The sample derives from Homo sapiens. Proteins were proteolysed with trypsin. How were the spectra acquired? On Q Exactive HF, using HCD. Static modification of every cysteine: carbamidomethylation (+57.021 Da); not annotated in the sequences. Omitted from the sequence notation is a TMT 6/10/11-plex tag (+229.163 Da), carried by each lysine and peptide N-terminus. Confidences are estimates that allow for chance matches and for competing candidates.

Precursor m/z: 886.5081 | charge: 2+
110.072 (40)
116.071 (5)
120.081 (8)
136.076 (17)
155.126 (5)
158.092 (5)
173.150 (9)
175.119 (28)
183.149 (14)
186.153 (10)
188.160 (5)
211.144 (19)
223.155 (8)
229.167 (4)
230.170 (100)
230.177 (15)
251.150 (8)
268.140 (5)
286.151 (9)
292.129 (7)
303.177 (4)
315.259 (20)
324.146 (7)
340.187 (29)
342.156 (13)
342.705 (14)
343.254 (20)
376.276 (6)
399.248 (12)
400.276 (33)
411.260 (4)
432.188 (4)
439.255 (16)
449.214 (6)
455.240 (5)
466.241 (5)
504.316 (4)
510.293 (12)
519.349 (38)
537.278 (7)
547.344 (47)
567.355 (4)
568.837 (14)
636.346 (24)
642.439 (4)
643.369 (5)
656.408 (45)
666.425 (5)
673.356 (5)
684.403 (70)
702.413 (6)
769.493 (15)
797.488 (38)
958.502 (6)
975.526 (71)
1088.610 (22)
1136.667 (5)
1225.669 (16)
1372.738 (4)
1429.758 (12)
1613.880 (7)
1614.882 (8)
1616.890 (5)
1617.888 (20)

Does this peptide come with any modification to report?
No.

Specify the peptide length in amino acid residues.
The peptide is 13 residues long.

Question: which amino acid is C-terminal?
Arginine (R)

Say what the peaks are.
230.170 (whole tag), 975.526 (y8), 684.403 (b4), 547.344 (b3), 656.408 (a4), 110.072 (immonium H), 797.488 (b5), 519.349 (a3), 400.276 (b2), 340.187 (PLE internal), 175.119 (y1), 636.346 (y5), 1088.610 (y9), 315.259 (a1), 343.254 (b1), 211.144 (LP internal), 136.076 (immonium Y), 439.255 (PLEV internal), 1225.669 (y10), 769.493 (a5), 183.149 (LP-CO internal), 568.837 (b8++), 342.156 (GFH internal), 510.293 (PLEVA internal), 1429.758 (y12), 286.151 (y2-NH3), 120.081 (immonium F), 251.150 (HL internal), 223.155 (HL-CO internal), 292.129 (YQ internal), 537.278 (y4), 958.502 (y8-NH3), 449.214 (y3-NH3), 158.092 (y1-NH3), 673.356 (PLEVAY internal), 466.241 (y3), 1136.667 (b8), 455.240 (GFHL internal), 303.177 (y2), 504.316 (b7++), 1372.738 (y11)

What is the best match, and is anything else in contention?
LGFHLPLEVAYQR
Conf.: very high, 99%

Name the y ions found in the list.
y1, y2, y3, y4, y5, y8, y9, y10, y11 and y12.